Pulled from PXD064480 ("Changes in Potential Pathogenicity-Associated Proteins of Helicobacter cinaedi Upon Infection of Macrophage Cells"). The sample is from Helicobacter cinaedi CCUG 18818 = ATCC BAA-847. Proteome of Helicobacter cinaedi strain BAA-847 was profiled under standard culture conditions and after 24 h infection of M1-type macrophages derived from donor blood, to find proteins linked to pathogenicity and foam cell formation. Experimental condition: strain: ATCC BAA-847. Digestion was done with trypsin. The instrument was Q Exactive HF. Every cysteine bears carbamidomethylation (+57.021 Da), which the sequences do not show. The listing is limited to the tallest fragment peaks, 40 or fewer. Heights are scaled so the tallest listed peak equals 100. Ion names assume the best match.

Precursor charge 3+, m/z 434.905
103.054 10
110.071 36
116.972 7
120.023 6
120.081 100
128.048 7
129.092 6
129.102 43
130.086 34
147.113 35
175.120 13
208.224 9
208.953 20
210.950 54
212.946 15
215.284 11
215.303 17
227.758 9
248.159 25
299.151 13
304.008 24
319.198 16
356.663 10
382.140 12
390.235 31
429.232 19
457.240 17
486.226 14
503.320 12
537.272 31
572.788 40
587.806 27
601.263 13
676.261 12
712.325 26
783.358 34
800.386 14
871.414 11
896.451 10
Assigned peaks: 129.10 y1-H2O; 130.09 y1-NH3; 147.11 y1; 248.16 y2; 299.15 b5-NH3++; 319.20 y3; 356.66 b6-NH3++; 390.24 y4; 429.23 p-NH3+++; 457.24 b8++; 503.32 y5; 587.81 y11++; 712.33 b6-NH3; 783.36 b7-NH3; 800.39 b7; 896.45 b8-NH3
Matches:
#1 KDRVDDALAATK 0.99
Bonds covered: 6 of 11; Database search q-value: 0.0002; Protein: Chaperonin GroEL (groEL, A0AAI8QI73); Order not shown by the fragments: D2-A7